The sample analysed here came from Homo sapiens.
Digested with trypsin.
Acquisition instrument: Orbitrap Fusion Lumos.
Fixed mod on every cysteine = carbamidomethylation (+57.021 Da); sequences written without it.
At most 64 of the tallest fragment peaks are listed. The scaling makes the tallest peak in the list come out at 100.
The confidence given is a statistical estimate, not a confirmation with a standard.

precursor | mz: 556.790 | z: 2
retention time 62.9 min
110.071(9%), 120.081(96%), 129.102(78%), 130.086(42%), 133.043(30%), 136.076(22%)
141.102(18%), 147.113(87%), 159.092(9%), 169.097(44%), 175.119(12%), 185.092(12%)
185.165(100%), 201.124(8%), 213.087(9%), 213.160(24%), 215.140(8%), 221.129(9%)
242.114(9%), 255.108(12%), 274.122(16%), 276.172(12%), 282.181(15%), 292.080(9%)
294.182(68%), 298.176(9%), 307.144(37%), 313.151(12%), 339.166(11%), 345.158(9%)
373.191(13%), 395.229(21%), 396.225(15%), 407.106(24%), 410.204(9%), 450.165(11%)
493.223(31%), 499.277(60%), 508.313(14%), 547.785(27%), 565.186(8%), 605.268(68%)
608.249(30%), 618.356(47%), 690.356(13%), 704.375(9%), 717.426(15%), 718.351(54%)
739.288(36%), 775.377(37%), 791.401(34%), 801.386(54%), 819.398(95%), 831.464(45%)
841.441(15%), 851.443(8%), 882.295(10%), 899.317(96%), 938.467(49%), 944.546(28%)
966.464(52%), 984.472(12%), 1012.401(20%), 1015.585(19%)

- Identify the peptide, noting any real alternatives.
  DRGFELTFK
Assignment confidence: 0.99

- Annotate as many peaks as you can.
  [(120.081, "F immonium"), (129.102, "y1-H2O"), (130.086, "y1-NH3"), (147.113, "y1"), (215.140, "internal LT"), (255.108, "b2-NH3"), (276.172, "y2-H2O"), (294.182, "y2"), (395.229, "y3"), (410.204, "b7^2"), (499.277, "y8^2"), (508.313, "y4"), (547.785, "p-H2O^2"), (605.268, "b5"), (690.356, "a6"), (718.351, "b6"), (791.401, "a7"), (801.386, "b7-H2O"), (819.398, "b7"), (841.441, "y7"), (938.467, "a8"), (966.464, "b8")]
Probable second peptide in the scan: VLCMDWCK, charge 2, m/z 556.24; its peaks: b2 213.160, y2 307.144, b3 373.191, y3 493.223, y4 608.249, y5 739.288, y6 899.317, y7 1012.401